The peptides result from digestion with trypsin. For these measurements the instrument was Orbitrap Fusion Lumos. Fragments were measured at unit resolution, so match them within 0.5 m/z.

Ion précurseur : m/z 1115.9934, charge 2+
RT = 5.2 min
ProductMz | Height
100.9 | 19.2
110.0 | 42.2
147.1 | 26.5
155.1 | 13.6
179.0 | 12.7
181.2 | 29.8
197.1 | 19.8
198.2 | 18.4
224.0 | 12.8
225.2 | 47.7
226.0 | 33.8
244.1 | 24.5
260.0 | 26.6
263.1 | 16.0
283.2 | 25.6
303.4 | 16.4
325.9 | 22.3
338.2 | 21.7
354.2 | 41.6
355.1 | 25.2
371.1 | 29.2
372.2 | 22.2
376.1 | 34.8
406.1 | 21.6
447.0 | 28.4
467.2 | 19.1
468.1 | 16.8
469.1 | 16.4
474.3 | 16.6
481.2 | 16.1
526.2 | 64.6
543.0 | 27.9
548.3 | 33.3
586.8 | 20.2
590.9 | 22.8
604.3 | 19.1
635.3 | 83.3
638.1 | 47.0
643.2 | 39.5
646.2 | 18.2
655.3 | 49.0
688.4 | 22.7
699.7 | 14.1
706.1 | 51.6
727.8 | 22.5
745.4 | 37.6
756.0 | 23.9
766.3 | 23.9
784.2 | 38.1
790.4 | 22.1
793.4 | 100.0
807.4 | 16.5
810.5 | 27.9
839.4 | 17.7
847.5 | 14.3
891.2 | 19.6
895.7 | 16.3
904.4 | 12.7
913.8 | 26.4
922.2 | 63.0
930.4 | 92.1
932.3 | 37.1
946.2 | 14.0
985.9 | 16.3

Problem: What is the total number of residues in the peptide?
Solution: It contains 19 residues.

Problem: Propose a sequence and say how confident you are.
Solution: QNENGEYTDHLHSASC(cam)QIK (confidence 99%)

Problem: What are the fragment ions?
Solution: 100.9 a1; 110.0 H immonium; 147.1 y1; 260.0 y2; 354.2 b3-H2O; 371.1 y3-NH3; 526.2 b5-NH3; 543.0 b5; 548.3 y4; 590.9 y10++; 635.3 y5; 655.3 b6-NH3; 706.1 y6; 793.4 y7; 807.4 a7; 930.4 y8

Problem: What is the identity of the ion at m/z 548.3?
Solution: m/z 548.3 is assigned as y4, that is, the last 4 residues (CQIK), charge 1+.

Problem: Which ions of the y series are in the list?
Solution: y1, y2, y4, y5, y6, y7, y8 and y10.

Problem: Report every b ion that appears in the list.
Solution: b5.